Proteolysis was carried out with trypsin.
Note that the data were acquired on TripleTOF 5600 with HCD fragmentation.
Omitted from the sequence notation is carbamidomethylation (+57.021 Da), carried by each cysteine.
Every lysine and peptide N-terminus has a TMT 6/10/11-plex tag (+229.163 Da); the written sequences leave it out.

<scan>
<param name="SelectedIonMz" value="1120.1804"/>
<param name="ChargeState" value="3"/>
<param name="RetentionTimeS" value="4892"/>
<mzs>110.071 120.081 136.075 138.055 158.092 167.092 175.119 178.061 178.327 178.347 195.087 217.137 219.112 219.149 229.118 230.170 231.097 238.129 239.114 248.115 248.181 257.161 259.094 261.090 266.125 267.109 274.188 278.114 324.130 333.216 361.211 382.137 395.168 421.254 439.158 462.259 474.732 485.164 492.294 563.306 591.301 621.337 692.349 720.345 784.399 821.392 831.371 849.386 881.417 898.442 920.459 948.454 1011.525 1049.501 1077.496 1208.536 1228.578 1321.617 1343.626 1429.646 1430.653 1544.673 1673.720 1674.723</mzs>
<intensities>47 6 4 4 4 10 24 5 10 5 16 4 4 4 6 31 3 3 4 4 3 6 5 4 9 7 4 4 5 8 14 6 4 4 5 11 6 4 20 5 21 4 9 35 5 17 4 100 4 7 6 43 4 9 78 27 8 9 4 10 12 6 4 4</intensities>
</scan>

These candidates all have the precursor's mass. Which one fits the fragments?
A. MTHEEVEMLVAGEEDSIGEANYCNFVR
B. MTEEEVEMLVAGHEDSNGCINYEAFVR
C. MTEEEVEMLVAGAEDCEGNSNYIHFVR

Choose B, MTEEEVEMLVAGHEDSNGCINYEAFVR. Matched b and y ions by option: 8 for A, 21 for B and 12 for C.

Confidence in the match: 0.99
Identified fragments:
- y1+ +R, 175.119
- y2+ +V, 274.188
- y3+ +F, 421.254
- y4+ +A, 492.294
- y5+ +E, 621.337
- y6+ +Y, 784.399
- y7+ +N, 898.442
- y8+ +I, 1011.525
- y10+ +GC, 1228.578
- y12+ +SN, 1429.646
- y13+ +D, 1544.673
- y14+ +E, 1673.720
- b1+ +M, 361.211
- b2+ +T, 462.259
- b3+ +E, 591.301
- b4+ +E, 720.345
- b5+ +E, 849.386
- b6+ +V, 948.454
- b7+ +E, 1077.496
- b8+ +M, 1208.536
- b9+ +L, 1321.617
- y1-NH3+, 158.092
- y2-NH3+, 257.161
- y7-NH3+, 881.417
- b5-H2O+, 831.371
- a1+, 333.216
- a3+, 563.306
- a4+, 692.349
- a5+, 821.392
- a6+, 920.459
- a7+, 1049.501
- int(GH-CO), 167.092
- int(GH), 195.087
- int(AF), 219.112
- int(EV), 229.118
- int(TE), 231.097
- int(HE-CO), 239.114
- int(EE), 259.094
- int(EM), 261.090
- int(AGH), 266.125
- int(HE), 267.109
- int(NY), 278.114
- int(GHE), 324.130
- int(HED), 382.137
- int(AGHE), 395.168
- int(GHED), 439.158
- imm. H, 110.071
- imm. F, 120.081
- imm. Y, 136.075
- tag ion, 230.170
- y12+ isotope, 1430.653
- y14+ isotope, 1674.723